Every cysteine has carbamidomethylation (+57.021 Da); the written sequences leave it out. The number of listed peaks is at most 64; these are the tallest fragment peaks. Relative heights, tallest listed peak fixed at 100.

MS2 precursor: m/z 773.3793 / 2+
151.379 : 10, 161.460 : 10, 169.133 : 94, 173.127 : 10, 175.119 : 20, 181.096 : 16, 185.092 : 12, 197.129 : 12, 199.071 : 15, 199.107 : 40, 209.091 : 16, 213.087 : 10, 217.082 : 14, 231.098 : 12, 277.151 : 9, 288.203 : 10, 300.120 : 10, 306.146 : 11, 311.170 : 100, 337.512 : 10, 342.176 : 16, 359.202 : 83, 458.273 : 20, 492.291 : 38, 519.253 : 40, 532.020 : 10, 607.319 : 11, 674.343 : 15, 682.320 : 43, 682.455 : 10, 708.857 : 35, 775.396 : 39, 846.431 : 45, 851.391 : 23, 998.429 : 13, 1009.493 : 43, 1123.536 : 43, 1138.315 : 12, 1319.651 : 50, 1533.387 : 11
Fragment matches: 169.133 is int PV-CO, 175.119 is y(1), 185.092 is int PS, 197.129 is int PV, 199.071 is int SE-H2O, 199.107 is a(2), 209.091 is b(2)-H2O, 217.082 is int SE, 306.146 is b(3)-H2O, 311.170 is int PVN, 342.176 is y(3)-NH3, 359.202 is y(3), 458.273 is y(4), 519.253 is b(5)-H2O, 674.343 is y(6), 682.320 is b(6)-H2O, 708.857 is y(13)²⁺, 775.396 is y(7), 846.431 is y(8), 1009.493 is y(9), 1123.536 is y(10), 1319.651 is y(12)
Rank 1: EPPVNYATSEVPSR (0.99)
Molecular formula: C67H104N18O24 | Monoisotopic mass: 1544.7471 Da | Error: -2.0 ppm | Bonds covered: 10 of 13 | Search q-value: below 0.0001 | Order taken from the database: P3-V4, S9-E10, P12-S13
Likely also present: ETSETM[Oxidation]DEDGFLR [z=2] - 231.098 is b(2), 288.203 is y(2), 492.291 is y(4), 607.319 is y(5), 851.391 is y(7), 998.429 is y(8)

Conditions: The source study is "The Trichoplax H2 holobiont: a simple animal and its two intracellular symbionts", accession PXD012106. In terms of species, the sample is from Trichoplax sp. H2. Recorded for this sample: material: whole animals. Peptides were generated by digestion with trypsin. Precursors were fragmented using HCD; instrument: Q Exactive.